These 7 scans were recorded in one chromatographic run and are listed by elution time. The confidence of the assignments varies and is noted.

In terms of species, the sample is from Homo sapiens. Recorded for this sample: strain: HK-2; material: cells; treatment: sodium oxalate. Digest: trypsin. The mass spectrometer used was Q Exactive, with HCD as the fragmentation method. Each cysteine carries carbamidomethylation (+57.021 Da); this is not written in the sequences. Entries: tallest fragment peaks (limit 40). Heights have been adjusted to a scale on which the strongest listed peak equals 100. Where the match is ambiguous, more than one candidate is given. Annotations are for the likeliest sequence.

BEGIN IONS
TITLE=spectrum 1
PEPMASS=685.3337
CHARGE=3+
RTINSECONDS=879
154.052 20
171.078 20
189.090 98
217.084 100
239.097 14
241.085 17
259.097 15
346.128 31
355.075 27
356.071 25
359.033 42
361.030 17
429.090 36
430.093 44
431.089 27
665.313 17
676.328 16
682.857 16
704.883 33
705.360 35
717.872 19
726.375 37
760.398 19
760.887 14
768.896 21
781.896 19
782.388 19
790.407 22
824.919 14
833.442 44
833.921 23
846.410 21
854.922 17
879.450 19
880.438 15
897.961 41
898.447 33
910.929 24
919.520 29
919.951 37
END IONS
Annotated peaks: {"833.442": "y7", "682.857": "y12^2", "726.375": "y13^2", "790.407": "y14^2", "854.922": "y15^2", "217.084": "b2", "346.128": "b3", "717.872": "y13-NH3^2", "781.896": "y14-NH3^2", "846.410": "y15-NH3^2", "910.929": "y16-NH3^2", "189.090": "a2"}
Peptide call: SEEEQSSSSVK[Carbamyl]KDETNVK
Est. probability: 0.30
Not ruled out: SEEEQSSSSVKKDETNVK[Carbamyl] 0.10
The fragments leave the site open.
Precursor neutral mass: 2052.979 Da

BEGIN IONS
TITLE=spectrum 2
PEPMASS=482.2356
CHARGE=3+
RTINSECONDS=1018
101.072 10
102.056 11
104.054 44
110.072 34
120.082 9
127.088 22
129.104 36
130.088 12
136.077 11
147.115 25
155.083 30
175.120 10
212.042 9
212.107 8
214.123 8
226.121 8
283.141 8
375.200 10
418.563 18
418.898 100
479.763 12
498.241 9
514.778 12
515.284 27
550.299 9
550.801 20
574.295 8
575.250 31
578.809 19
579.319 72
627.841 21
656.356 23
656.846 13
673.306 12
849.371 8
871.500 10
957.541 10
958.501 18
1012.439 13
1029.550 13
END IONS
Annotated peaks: {"175.120": "y1", "375.200": "y3", "849.371": "y7", "1012.439": "y8", "575.250": "y9^2", "673.306": "y11^2", "102.056": "imm. E", "110.072": "imm. H", "136.077": "imm. Y"}
Peptide call: VPVHYDETEAER
Est. probability: 0.90
Modifications: none
Precursor mass error: +15.2 ppm
Matched intensity: 18%
Organism: Homo sapiens
Precursor neutral mass: 1443.685 Da

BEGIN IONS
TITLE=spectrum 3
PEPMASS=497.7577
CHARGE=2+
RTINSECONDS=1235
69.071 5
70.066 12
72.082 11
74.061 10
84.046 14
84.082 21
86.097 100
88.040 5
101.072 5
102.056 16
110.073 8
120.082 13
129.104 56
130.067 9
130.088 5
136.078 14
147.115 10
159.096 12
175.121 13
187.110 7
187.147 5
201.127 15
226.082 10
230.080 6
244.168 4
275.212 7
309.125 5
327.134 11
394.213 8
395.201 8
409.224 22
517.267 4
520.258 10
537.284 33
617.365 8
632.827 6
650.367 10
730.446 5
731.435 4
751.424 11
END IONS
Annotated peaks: {"175.121": "y1", "409.224": "y3", "537.284": "y4", "650.367": "y5", "751.424": "y6", "520.258": "y4-NH3", "226.082": "b2-H2O", "327.134": "b3-H2O", "102.056": "a1", "74.061": "imm. T", "84.046": "imm. E-H2O", "86.097": "imm. L/I", "101.072": "imm. Q", "120.082": "imm. F"}
Peptide call: ENTLQSFR
Est. probability: 0.99
Modifications: none
Precursor mass error: +12.9 ppm
Matched intensity: 52%
Organism: Homo sapiens
Precursor neutral mass: 993.501 Da

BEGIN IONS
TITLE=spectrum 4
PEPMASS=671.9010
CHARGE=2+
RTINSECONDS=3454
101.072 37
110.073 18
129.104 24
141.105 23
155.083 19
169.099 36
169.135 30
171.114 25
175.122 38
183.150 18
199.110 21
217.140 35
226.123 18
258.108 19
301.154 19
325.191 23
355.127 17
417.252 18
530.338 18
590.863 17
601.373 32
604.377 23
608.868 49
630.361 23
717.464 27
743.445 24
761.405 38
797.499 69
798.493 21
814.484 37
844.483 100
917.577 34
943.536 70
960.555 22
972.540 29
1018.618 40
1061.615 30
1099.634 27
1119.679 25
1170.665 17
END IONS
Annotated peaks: {"797.499": "y8", "960.555": "y9", "1061.615": "y10", "169.099": "b2", "129.104": "y1-H2O", "943.536": "y9-NH3", "141.105": "a2", "101.072": "imm. Q"}
Peptide call: APITYPQGLALAK
Est. probability: 0.65
Precursor neutral mass: 1341.787 Da

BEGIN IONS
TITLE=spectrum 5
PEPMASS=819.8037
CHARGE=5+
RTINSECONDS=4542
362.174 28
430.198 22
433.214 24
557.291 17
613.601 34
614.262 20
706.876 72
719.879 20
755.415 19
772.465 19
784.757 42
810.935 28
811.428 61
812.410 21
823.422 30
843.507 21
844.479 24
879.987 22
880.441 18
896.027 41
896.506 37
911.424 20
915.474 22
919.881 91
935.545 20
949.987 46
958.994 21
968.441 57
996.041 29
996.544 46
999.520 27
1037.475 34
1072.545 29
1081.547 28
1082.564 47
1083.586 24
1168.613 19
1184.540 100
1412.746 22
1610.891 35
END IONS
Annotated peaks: {"919.881": "y16^2", "823.422": "b15^2", "915.474": "b17^2", "958.994": "b18^2", "1072.545": "b20^2", "949.987": "b18-H2O^2", "999.520": "b19-H2O^2", "1168.613": "b22-H2O^2"}
Peptide call: LVLGTHTSDEQN[Deamidated]HLVIASVQLPNDDAQFDASHYDSEK
Est. probability: 0.50
Not ruled out: LVLGTHTSDEQ[Deamidated]NHLVIASVQLPNDDAQFDASHYDSEK 0.10
The fragments leave the site open.
Precursor neutral mass: 4093.982 Da

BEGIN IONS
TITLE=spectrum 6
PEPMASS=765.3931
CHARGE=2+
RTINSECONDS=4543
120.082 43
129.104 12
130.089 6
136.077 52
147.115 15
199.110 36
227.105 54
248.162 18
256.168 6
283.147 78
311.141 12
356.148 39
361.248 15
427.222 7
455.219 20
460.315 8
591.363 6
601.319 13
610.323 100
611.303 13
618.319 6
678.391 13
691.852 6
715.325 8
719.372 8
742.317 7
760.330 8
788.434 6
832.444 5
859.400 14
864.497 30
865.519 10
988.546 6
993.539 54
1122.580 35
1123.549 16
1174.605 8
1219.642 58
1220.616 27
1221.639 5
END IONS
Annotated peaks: {"147.115": "y1", "248.162": "y2", "361.248": "y3", "460.315": "y4", "591.363": "y5", "678.391": "y6", "864.497": "y8", "993.539": "y9", "1122.580": "y10", "1219.642": "y11", "610.323": "y11^2", "691.852": "y12^2", "311.141": "b2", "129.104": "y1-H2O", "130.089": "y1-NH3", "601.319": "y11-H2O^2", "283.147": "a2", "199.110": "int. PE-CO", "227.105": "int. PE", "356.148": "int. PEE", "455.219": "int. PEEV", "120.082": "imm. F", "136.077": "imm. Y"}
Peptide call: FYPEEVSSMVLTK
Est. probability: 0.99
Modifications: none
Precursor mass error: +15.2 ppm
Matched intensity: 82%
Organism: Homo sapiens
Precursor neutral mass: 1528.772 Da

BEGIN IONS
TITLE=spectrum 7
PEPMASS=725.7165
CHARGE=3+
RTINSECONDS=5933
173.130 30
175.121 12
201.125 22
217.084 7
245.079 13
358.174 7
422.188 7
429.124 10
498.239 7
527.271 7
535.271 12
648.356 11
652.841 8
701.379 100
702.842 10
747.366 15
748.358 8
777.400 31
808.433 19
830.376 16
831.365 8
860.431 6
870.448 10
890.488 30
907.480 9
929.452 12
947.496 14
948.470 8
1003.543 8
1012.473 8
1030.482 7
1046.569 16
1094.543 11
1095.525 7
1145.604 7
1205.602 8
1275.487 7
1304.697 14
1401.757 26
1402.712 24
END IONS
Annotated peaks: {"1046.569": "y8", "1145.604": "y9", "830.376": "b8", "929.452": "b9", "1030.482": "b10", "1012.473": "b10-H2O"}
Peptide call: ID[Dehydrated]GDKDGFVTVDELKDWIK
Est. probability: 0.10
Not ruled out: IDGD[Dehydrated]KDGFVTVDELKDWIK 0.10; IDGDKD[Dehydrated]GFVTVDELKDWIK 0.10
The fragments leave the site open.
Precursor neutral mass: 2174.128 Da